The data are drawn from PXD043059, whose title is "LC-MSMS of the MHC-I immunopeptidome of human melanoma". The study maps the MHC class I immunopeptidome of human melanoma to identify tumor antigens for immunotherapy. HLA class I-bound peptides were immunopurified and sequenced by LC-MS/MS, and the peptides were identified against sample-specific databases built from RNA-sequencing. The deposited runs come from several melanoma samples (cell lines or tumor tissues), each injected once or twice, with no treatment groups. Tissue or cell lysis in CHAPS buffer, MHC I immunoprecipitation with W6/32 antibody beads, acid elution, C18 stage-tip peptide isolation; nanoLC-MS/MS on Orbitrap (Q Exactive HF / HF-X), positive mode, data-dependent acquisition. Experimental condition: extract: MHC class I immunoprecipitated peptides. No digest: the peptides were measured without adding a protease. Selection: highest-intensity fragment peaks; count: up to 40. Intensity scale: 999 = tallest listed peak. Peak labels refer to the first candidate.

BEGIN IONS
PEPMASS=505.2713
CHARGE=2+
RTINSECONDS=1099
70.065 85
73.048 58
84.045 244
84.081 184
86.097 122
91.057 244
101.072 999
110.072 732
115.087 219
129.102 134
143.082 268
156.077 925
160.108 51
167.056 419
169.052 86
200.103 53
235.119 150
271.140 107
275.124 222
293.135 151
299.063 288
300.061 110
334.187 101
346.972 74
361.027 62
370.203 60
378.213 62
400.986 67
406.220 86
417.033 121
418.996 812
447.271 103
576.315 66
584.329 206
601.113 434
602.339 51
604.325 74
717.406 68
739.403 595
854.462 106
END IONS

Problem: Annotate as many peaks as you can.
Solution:
101.072	imm. Q
156.077	y1
110.072	imm. H
739.403	y6
143.082	b2
84.045	imm. Q-NH3
275.124	y2-H2O
115.087	a2
584.329	PHVIH internal
293.135	y2
86.097	imm. L/I
271.140	b3
854.462	b8
447.271	PHVI internal
334.187	PHV internal
406.220	y3
70.065	imm. P
604.325	b6
717.406	b7
370.203	y6 2+

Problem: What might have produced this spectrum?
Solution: AAQPHVIHH - 0.99

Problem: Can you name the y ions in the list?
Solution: y1, y2, y3 and y6.

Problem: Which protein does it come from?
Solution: Protein FAM168A (FAM168A, Q92567), residues 159 to 167.

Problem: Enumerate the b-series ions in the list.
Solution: b2, b3, b6, b7 and b8.